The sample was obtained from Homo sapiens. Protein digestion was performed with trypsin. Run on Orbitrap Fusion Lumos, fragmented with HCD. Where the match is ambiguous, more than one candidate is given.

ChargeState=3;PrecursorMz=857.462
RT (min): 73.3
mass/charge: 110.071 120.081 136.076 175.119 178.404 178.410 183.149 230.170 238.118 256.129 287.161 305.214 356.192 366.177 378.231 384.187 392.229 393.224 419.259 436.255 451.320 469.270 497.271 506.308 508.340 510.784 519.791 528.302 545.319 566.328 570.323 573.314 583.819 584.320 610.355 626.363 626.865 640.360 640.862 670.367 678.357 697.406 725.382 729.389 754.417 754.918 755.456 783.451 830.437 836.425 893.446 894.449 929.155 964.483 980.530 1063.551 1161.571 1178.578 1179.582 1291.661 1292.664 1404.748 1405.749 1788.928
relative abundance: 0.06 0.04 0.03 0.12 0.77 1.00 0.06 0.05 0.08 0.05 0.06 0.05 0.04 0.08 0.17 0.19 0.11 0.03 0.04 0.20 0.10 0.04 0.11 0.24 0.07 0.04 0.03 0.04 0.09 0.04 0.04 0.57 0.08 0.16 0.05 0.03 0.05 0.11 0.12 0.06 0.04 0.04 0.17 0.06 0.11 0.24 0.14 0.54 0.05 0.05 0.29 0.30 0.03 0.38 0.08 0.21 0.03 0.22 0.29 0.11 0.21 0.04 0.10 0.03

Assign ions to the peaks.
573.314,b2+
783.451,b4+
964.483,y10+
894.449,y9+ M+1
893.446,y9+
1179.582,y12+ M+1
506.308,y4+
1178.578,y12+
1063.551,y11+
436.255,b1+
384.187,int. PGTQ
755.456,a4+
640.862,b9++ M+1
175.119,y1+
497.271,int. PGTQL
640.360,b9++
392.229,b4++
754.417,b11++
1291.661,y13+
545.319,a2+
238.118,int. PGT-H2O
583.819,b8++
670.367,b3+
110.071,imm. H
287.161,b2++
836.425,y8+
305.214,cleaved tag
256.129,int. PGT
610.355,int. PGTQLL
510.784,b7-H2O++
120.081,imm. F
469.270,b6++
1404.748,y14+
678.357,y6+
519.791,b7++
393.224,y3+

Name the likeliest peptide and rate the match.
#1 [TMTpro]-MHPLPGTQLLDVAGGTGDIAFR, probability 0.99

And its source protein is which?
2-methoxy-6-polyprenyl-1,4-benzoquinol methylase, mitochondrial (COQ5, Q5HYK3), residues 102 to 123.

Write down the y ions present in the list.
y1, y3, y4, y6, y8, y9, y10, y11, y12, y13 and y14.

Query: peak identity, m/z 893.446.
Identity of m/z 893.446: y9+ - the last 9 residues (GGTGDIAFR), charge 1+.

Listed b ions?
b1, b2, b3, b4, b6, b7, b8, b9 and b11.